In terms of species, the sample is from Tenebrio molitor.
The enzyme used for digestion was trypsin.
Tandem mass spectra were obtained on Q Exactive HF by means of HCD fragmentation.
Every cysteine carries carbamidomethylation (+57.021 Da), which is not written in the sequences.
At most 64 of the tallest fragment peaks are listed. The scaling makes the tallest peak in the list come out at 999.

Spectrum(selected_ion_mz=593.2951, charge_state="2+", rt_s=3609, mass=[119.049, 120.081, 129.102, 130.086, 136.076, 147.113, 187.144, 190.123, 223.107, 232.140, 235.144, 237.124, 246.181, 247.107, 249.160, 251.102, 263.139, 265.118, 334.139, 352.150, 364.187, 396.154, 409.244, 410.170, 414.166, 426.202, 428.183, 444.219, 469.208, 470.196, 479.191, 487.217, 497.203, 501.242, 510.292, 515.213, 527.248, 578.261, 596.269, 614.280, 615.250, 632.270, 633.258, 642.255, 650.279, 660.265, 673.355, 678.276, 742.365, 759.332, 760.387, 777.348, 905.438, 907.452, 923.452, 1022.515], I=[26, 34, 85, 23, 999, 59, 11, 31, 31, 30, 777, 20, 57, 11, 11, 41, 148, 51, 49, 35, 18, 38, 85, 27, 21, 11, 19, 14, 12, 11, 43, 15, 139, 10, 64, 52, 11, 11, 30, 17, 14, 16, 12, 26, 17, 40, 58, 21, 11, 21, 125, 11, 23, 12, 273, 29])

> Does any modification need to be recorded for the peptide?
No, nothing to report.

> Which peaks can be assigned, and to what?
147.113 y1 +K
246.181 y2 +V
409.244 y3 +Y
510.292 y4 +T
673.355 y5 +Y
760.387 y6 +S
923.452 y7 +Y
1022.515 y8 +V
263.139 b2 +YV
426.202 b3 +Y
777.348 b6 +SYT
129.102 y1-H2O
130.086 y1-NH3
905.438 y7-H2O
759.332 b6-H2O
235.144 a2
223.107 internal YS-CO
237.124 internal YT-CO
247.107 internal YT-H2O
251.102 internal YS
265.118 internal YT
334.139 internal SYT-H2O
352.150 internal SYT
364.187 internal TYV
396.154 internal YSY-H2O
410.170 internal YTY-H2O
414.166 internal YSY
428.183 internal YTY
515.213 internal YSYT
527.248 internal YTYV
136.076 immonium Y

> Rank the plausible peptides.
YVYSYTYVK (0.99)

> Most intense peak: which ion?
m/z 136.076 is immonium Y: the immonium ion of tyrosine.

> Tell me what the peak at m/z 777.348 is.
It is b6 at m/z 777.348: the first 6 residues (YVYSYT), charge 1+.

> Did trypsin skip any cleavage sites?
None were missed.

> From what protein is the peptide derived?
Uncharacterized protein (GEV33_014427, A0A8J6H608), residues 323 to 331; the same sequence is also encoded elsewhere (other genes: 1).